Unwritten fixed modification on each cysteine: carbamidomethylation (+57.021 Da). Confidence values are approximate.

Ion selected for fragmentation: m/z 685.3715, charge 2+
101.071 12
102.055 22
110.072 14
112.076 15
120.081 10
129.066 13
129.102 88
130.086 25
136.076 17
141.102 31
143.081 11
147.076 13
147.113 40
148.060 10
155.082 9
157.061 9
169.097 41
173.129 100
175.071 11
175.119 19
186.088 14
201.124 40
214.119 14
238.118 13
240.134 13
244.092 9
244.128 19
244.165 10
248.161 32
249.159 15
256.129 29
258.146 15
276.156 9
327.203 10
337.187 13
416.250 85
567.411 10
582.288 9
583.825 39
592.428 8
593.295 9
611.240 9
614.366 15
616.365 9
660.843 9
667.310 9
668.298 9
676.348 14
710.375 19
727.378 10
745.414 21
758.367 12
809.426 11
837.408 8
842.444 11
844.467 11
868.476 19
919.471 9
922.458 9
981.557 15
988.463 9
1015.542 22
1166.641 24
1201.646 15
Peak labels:
147.113 y1
248.161 y2
416.250 y4
616.365 y6
745.414 y7
1015.542 y10
1201.646 y12
169.097 b2
256.129 b3
129.102 y1-H2O
130.086 y1-NH3
238.118 b3-H2O
337.187 b4-H2O
837.408 b9-H2O
141.102 a2
240.134 int. ASV-H2O
244.128 int. SVG
258.146 int. ASV
102.055 Imm-E
Proposed peptide: PASVGNVETVPATK, probability 99%
Calculated monoisotopic mass: 1368.7249 Da; Precursor mass error: +2.6 ppm; Explained intensity: 44%; Species: Homo sapiens; Residues the ladder does not order: P1-A2, G5-V7, T9-V10, P11-A12

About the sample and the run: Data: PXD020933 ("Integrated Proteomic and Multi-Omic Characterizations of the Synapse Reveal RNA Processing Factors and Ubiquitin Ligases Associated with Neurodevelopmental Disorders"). Organisms in this study: Homo sapiens and Mus musculus. Experimental condition: strain: hiPSC-derived induced neurons; material: induced neurons; time: 3 weeks; extract: postsynaptic density fraction. Proteins were cut into peptides with trypsin. Fragmentation by HCD; spectra measured on Q Exactive.